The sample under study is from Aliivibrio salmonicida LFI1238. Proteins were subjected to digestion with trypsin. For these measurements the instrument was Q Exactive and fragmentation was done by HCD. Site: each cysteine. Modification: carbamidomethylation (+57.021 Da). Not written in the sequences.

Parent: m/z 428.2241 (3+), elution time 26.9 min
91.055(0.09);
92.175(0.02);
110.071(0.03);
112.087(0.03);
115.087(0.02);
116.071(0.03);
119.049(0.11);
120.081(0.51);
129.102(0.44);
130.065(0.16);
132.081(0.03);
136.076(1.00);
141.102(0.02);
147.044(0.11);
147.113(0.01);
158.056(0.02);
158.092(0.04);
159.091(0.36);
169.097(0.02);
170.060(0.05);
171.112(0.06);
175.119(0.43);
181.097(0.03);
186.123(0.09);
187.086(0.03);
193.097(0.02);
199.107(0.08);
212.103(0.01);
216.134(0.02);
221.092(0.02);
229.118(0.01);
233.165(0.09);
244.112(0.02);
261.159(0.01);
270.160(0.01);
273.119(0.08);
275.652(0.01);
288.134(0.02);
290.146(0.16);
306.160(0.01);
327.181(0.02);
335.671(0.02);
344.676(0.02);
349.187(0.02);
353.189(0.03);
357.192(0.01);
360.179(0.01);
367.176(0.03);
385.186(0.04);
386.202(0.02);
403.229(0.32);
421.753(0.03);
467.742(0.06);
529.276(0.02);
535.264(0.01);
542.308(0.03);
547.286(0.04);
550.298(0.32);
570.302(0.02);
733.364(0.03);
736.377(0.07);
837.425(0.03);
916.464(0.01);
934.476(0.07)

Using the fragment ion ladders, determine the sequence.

In neutral form, the 3+ precursor at m/z 428.2241 has a mass of 1281.650 Da.

Reading the y ions from the C-terminus, with water plus a proton (19.018) as the start:
y1 175.119: +156.101 = R
y2 290.146: +115.027 = D
y3 403.229: +113.083 = L/I
y4 550.298: +147.069 = F
y5 736.377: +186.079 = W
y6 837.425: +101.048 = T
y7 934.476: +97.051 = P
MH+ - last y ion: 348.18 = a stretch that the mass alone does not identify

Starting from a proton (1.007), the b series reads from the N-terminus:
b2 221.092: +220.085 = a mass that would fit G + Y
b3 349.187: +128.095 = K
b5 547.286: +198.099 = a mass that would fit P + T
b6 733.364: +186.078 = W

Partial sequence: [220.085]KPTWFLDR. Mass does not tell L from I, so L stands for either.

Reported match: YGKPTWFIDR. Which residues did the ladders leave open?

220.085 = YG (calculated 220.085)
Total: 1281.651 Da calculated, 1281.650 Da from the precursor.

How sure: 99%
Peak assignments:
112.087	imm. R-NH3
120.081	imm. F
136.076	imm. Y
158.092	y1-NH3
159.091	imm. W
171.112	int(PT-CO)
175.119	y1
181.097	int(PT-H2O)
186.123	int(GK)
193.097	a2
199.107	int(PT)
221.092	b2
229.118	int(ID)
233.165	int(FI-CO)
261.159	int(FI)
273.119	y2-NH3
275.652	y4++
288.134	int(TW)
290.146	y2
349.187	b3
360.179	y5-NH3++
367.176	int(PTW-H2O)
385.186	int(PTW)
386.202	y3-NH3
403.229	y3
467.742	y7++
529.276	b5-H2O
547.286	b5
550.298	y4
733.364	b6
736.377	y5
837.425	y6
916.464	y7-H2O
934.476	y7